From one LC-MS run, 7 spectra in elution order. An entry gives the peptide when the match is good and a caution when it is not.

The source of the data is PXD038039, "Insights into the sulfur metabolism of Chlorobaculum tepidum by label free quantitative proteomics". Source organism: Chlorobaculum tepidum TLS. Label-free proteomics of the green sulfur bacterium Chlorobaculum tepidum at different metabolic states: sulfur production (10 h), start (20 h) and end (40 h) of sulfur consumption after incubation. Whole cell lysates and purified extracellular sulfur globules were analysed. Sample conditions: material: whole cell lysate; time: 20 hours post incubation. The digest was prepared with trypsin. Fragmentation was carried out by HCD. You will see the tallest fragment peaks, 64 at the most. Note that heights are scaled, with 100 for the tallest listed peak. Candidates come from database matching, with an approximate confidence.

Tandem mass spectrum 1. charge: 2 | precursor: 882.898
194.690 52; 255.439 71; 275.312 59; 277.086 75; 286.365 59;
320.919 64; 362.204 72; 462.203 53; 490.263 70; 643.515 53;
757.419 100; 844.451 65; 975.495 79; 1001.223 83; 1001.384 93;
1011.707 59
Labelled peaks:
362.204: y3 +QSK
490.263: y4 +Q
757.419: y7 +PAV
844.451: y8 +S
975.495: y9 +M
277.086: b2 +M[Oxidation]E
Top hit: M[Oxidation]EEAANQMSPAVQQSK
Certainty: 90%
Chemical formula: C70H117N21O28S2
Calculated mass: 1763.7818 Da
Backbone bonds with an ion: 6 of 15
Measured neutral mass: 1763.781 Da

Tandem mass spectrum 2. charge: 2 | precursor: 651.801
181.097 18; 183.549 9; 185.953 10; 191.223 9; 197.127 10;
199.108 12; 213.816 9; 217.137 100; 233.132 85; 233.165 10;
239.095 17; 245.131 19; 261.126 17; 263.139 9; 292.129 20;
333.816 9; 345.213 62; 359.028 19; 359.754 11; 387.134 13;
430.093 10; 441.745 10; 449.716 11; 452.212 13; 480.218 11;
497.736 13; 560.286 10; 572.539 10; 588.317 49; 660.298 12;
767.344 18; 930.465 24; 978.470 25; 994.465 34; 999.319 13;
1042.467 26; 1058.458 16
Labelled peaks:
345.213: y3 +PTK
767.344: y6 +M[Oxidation]QM[Oxidation]
1058.458: y8 +YQ
245.131: b2 +MI
994.465: y8-64
217.137: a2
Top hit: MIYQM[Oxidation]QM[Oxidation]PTK
Certainty: 85%
Lower-ranked matches: M[Oxidation]IYQM[Oxidation]QMPTK, probability 5%
The fragments leave the site open.
Chemical formula: C55H91N13O17S3
Calculated mass: 1301.5818 Da
Backbone bonds with an ion: 3 of 9
Measured neutral mass: 1301.587 Da

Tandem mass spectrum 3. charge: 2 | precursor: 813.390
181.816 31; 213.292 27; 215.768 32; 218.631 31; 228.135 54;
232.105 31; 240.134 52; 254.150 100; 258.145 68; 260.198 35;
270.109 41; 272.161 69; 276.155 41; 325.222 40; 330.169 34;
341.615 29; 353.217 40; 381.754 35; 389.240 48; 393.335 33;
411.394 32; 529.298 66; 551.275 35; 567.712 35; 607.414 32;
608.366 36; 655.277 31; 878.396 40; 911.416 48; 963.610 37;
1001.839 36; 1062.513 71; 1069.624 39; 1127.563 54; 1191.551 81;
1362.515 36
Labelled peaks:
276.155: y2 +EK
389.240: y3 +I
911.416: y7
272.161: b3 +IGT
258.145: y2-18
1062.513: y9-64
1191.551: y10-64
254.150: b3-18
353.217: b4-18
330.169: internal-TVE
Top hit: IGTVETNEM[Oxidation]M[Oxidation]VIEK
Certainty: 90%
Chemical formula: C67H116N16O26S2
Calculated mass: 1624.7688 Da
Backbone bonds with an ion: 4 of 13
Measured neutral mass: 1624.765 Da

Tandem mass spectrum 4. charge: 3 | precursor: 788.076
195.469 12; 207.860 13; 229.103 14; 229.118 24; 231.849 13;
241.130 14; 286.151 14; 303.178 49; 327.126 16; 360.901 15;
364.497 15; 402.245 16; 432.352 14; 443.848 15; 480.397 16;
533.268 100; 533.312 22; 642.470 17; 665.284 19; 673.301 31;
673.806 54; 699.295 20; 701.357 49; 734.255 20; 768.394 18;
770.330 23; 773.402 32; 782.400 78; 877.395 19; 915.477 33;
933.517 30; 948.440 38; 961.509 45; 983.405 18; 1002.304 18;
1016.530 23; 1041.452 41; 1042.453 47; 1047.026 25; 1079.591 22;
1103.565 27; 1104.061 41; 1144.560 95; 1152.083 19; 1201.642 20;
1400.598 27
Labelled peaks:
303.178: y3 +AGR
533.268: y5 +TE
877.395: y8 +TNE
948.440: y9 +A
1144.560: y11 +PV
701.357: y13^2 +TR
1047.026: y20^2
1103.565: y21^2 +L
961.509: b9
915.477: b17^2
286.151: y3-17
1201.642: b11-17
933.517: a9
782.400: precursor-17^3
1104.061: y21^2 13C
Top hit: RLTAIGYGETRPVATNETEAGR
Certainty: 90%
Chemical formula: C99H164N32O35
Calculated mass: 2361.2037 Da
Backbone bonds with an ion: 8 of 21
Measured neutral mass: 2361.206 Da

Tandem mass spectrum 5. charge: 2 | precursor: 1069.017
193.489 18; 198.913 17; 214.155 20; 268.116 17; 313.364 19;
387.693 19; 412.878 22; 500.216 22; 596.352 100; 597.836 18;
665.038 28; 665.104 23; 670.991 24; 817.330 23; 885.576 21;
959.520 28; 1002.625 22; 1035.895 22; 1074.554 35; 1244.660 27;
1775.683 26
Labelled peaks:
596.352: y5
959.520: y8 +SYI
1074.554: y9 +D
1244.660: y11 +AV
500.216: b4-18
214.155: a2
Top hit: QIM[Oxidation]ELM[Oxidation]DAVDSYIPQPVR
Certainty: 60%
Measured neutral mass: 2136.019 Da

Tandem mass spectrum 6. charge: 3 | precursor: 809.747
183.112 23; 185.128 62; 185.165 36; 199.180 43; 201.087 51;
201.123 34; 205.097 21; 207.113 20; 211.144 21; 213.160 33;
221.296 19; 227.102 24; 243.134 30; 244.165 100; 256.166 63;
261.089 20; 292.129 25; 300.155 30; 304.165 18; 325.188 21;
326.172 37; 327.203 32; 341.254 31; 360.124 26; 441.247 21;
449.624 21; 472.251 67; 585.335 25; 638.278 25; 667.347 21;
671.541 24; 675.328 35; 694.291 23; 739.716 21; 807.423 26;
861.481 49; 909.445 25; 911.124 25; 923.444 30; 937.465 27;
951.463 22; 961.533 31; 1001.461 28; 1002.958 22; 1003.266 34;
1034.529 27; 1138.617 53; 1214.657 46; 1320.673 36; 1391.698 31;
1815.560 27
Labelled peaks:
638.278: y6
1001.461: y9 +YVT
185.128: b2 +AL
256.166: b3 +A
201.123: y2-17
675.328: y7-64
937.465: y9-64
Top hit: ALAIAGGIAAIM[Oxidation]TGQAYVTSADM[Oxidation]AK
Certainty: 60%
Measured neutral mass: 2426.219 Da

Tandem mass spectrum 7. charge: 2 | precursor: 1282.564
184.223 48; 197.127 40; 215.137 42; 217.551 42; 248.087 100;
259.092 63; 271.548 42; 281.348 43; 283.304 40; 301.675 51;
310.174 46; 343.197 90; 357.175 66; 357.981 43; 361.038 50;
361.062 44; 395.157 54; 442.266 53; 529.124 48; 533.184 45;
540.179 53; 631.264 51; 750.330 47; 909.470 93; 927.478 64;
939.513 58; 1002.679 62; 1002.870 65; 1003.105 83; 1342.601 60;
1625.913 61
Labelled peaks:
248.087: y2 +ND
215.137: b2 +TL
343.197: b3 +Q
442.266: b4 +V
927.478: b8
197.127: b2-18
909.470: b8-18
357.175: internal-QVE
Top hit: TLQVEQEVLAEMDEAAEEETAND
Certainty: 60%
Measured neutral mass: 2563.113 Da